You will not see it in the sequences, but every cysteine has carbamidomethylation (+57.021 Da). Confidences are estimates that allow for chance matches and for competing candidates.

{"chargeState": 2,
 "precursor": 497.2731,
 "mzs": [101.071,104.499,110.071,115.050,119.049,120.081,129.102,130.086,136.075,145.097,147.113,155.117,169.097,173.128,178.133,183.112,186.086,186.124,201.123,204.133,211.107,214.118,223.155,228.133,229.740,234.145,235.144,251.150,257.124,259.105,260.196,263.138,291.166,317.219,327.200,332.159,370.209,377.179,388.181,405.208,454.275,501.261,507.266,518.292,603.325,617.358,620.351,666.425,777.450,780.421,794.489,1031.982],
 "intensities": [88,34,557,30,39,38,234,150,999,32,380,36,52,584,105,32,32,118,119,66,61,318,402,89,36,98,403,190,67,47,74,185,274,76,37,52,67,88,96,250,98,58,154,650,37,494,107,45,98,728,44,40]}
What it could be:
  GGVYVLNGSK (99%)
PTMs: none
Precursor error: +2.6 ppm
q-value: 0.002
Order taken from the database: none
Ions assigned:
m/z 115.050: b2
m/z 129.102: y1-18
m/z 130.086: y1-17
m/z 136.075: imm. Y
m/z 147.113: y1
m/z 186.124: a3
m/z 214.118: b3
m/z 228.133: internal LN
m/z 234.145: y2
m/z 235.144: internal VY-28
m/z 259.105: internal NGS
m/z 263.138: internal VY
m/z 291.166: y3
m/z 327.200: internal VLN
m/z 377.179: b4
m/z 388.181: y4-17
m/z 405.208: y4
m/z 501.261: y5-17
m/z 518.292: y5
m/z 617.358: y6
m/z 780.421: y7

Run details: For digestion, trypsin was used. Spectra from Q Exactive. Where isotope peaks gave a fragment's charge, it was converted to its singly charged m/z.